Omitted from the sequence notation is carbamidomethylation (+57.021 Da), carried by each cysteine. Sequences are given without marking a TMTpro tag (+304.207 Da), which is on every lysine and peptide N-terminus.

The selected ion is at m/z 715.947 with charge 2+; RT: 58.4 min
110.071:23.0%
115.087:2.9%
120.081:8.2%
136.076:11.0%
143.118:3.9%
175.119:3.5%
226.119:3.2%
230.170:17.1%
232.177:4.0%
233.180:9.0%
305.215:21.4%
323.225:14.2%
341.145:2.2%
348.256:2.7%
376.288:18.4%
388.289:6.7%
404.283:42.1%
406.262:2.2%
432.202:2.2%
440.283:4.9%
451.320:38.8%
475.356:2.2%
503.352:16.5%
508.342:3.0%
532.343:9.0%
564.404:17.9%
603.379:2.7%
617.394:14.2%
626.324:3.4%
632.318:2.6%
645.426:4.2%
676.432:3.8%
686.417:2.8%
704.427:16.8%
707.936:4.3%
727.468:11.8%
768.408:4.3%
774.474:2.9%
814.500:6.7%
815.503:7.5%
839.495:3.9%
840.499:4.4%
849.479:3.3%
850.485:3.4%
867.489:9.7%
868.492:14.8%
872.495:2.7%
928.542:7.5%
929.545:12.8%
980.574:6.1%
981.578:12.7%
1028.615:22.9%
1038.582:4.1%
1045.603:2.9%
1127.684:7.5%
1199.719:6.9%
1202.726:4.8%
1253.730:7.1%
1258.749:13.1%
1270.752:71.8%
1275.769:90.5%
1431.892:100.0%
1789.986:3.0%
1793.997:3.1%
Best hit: VVNSYLK
Confidence: near certain, 99%
Alternatives: none close
PTMs: only the fixed ones
Formula: C54[13C]14H113N11[15N]4O17
Bonds covered: 6 of 6
Protein's organism: Rattus norvegicus
Observed mass: 1429.879 Da
Residues the ladder does not order: none
Ion assignments:
110.071:23.0% ?
115.087:2.9% ?
120.081:8.2% ?
136.076:11.0% imm Y
143.118:3.9% ?
175.119:3.5% ?
226.119:3.2% ?
230.170:17.1% ?
232.177:4.0% ?
233.180:9.0% ?
305.215:21.4% cleaved tag
323.225:14.2% ?
341.145:2.2% ?
348.256:2.7% ?
376.288:18.4% a1
388.289:6.7% ?
404.283:42.1% b1
406.262:2.2% ?
432.202:2.2% ?
440.283:4.9% ?
451.320:38.8% y1
475.356:2.2% a2
503.352:16.5% b2
508.342:3.0% ?
532.343:9.0% ?
564.404:17.9% y2
603.379:2.7% ?
617.394:14.2% b3
626.324:3.4% ?
632.318:2.6% ?
645.426:4.2% ?
676.432:3.8% a4
686.417:2.8% b4-H2O
704.427:16.8% b4
707.936:4.3% ?
727.468:11.8% y3
768.408:4.3% ?
774.474:2.9% ?
814.500:6.7% y4
815.503:7.5% ?
839.495:3.9% a5
840.499:4.4% ?
849.479:3.3% b5-H2O
850.485:3.4% b5-H2O iso1
867.489:9.7% b5
868.492:14.8% ?
872.495:2.7% ?
928.542:7.5% y5
929.545:12.8% ?
980.574:6.1% b6
981.578:12.7% ?
1028.615:22.9% ?
1038.582:4.1% ?
1045.603:2.9% ?
1127.684:7.5% ?
1199.719:6.9% ?
1202.726:4.8% ?
1253.730:7.1% ?
1258.749:13.1% ?
1270.752:71.8% ?
1275.769:90.5% ?
1431.892:100.0% ?
1789.986:3.0% ?
1793.997:3.1% ?

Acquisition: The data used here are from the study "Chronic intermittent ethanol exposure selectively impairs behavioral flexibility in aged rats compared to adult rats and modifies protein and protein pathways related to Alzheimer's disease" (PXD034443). In terms of species, the sample is from Rattus norvegicus. Experimental condition: material: hippocampus; time: young adult (8 weeks old at start); tmt mix: ethanol gavage and water gavage rats; fraction: 16. The digestion used trypsin. Acquisition instrument: Q Exactive HF.